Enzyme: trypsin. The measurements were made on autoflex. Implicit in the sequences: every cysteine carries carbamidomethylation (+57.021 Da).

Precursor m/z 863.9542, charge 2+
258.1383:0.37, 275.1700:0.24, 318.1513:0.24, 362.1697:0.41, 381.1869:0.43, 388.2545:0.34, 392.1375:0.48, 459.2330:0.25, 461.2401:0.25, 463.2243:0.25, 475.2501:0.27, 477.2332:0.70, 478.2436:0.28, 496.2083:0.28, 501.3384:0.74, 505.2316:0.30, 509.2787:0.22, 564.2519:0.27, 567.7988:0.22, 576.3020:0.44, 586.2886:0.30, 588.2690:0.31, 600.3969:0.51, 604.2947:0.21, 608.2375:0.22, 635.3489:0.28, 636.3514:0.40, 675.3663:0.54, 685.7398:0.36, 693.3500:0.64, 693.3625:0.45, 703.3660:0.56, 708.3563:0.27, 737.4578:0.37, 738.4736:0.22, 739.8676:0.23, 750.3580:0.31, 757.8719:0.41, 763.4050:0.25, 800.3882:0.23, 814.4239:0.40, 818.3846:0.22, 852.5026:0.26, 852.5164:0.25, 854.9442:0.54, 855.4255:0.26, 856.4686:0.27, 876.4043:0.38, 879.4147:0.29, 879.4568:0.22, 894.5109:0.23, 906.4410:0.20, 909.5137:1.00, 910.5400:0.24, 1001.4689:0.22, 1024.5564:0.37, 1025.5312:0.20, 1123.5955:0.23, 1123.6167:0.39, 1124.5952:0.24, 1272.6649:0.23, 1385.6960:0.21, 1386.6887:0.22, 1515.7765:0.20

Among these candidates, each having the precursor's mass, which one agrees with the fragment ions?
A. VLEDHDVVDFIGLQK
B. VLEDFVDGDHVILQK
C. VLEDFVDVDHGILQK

Option: B; peptide: VLEDFVDGDHVILQK.

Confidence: almost certain
Annotated peaks: 909.5137 y8, 501.3384 y4, 703.3660 b6, 675.3663 a6, 854.9442 prec-H2O++, 600.3969 y5, 693.3625 y12++, 576.3020 a5, 757.8719 y13++, 362.1697 internal DFV, 814.4239 y14++, 1123.6167 y10, 737.4578 y6, 1024.5564 y9, 388.2545 y3, 505.2316 internal LEDF, 586.2886 b5-H2O, 564.2519 b10++, 852.5026 y7, 855.4255 prec-NH3++, 275.1700 y2, 800.3882 b7-H2O, 818.3846 b7, 1386.6887 y12 isotope, 604.2947 b5, 1385.6960 y12